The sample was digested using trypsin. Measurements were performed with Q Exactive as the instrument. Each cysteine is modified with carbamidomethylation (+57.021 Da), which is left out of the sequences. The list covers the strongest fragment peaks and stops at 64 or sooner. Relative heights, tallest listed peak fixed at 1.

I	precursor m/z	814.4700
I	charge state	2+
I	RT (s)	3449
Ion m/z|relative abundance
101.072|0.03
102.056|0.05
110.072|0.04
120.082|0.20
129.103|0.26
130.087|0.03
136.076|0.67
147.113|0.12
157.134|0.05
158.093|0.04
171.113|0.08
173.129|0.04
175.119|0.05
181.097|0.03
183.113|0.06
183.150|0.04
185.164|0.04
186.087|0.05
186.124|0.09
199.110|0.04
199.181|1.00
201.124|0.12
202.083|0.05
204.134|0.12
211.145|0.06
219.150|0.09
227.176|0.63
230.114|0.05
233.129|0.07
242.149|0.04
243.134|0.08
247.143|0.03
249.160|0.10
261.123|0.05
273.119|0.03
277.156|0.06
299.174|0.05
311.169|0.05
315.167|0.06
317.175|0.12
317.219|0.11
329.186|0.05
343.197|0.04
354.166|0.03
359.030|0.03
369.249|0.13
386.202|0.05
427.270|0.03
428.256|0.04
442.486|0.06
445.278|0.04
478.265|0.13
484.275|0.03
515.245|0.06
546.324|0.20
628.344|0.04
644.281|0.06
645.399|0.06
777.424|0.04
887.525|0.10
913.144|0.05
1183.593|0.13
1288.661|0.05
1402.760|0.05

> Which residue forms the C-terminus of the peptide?
K, that is, lysine.

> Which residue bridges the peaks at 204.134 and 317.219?
Here the gap is 113.085, a match for leucine or isoleucine (L/I) with its residue mass of 113.084.

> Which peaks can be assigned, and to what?
199.181 → a2
227.176 → b2
129.103 → y1-H2O
546.324 → y5
204.134 → y2
147.113 → y1
317.219 → y3
887.525 → y8
186.124 → y2-H2O
645.399 → y6
315.167 → internal ISN
102.056 → Imm-E
1288.661 → y12
386.202 → internal ISNA
299.174 → internal QIG
428.256 → y4-NH3
445.278 → y4
343.197 → internal TQI
130.087 → y1-NH3
427.270 → y4-H2O
273.119 → internal SNA
101.072 → Imm-Q

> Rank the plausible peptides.
IIISNAELEVTQIGK (secure)

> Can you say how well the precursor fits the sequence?
The expected m/z is 814.4669, making the error +3.8 ppm.

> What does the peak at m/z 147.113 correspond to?
What appears at m/z 147.113 is y1, namely the last residue (K), charge 1+.

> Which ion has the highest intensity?
What appears at m/z 199.181 is a2, namely the first 2 residues (II), charge 1+, minus CO.